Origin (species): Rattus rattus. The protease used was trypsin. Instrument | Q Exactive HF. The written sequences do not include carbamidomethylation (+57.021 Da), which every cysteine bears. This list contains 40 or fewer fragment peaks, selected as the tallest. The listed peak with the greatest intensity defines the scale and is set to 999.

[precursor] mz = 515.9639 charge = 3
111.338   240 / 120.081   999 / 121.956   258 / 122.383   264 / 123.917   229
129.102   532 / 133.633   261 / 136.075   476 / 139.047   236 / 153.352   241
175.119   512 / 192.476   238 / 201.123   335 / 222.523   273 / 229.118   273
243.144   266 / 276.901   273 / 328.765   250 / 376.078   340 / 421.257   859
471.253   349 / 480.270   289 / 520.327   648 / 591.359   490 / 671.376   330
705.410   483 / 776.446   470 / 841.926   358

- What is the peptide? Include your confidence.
  NKDIVTVANAVFVR
Reliability: very strong
Also possible: none

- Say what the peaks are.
  120.081 F immonium | 175.119 y1 | 201.123 int. VT | 229.118 int. DI | 243.144 b2 | 421.257 y3 | 471.253 b4 | 480.270 y9-NH3++ | 520.327 y4 | 591.359 y5 | 671.376 b6 | 705.410 y6 | 776.446 y7

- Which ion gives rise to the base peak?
  m/z 120.081: F immonium, the immonium ion of phenylalanine.

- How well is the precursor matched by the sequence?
  The calculated m/z is 515.9631, so the error is +1.5 ppm.

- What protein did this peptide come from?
  Glia-derived nexin (Serpine2, P07092, Rattus norvegicus), residues 104 to 117.

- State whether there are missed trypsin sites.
  1 missed, following K2.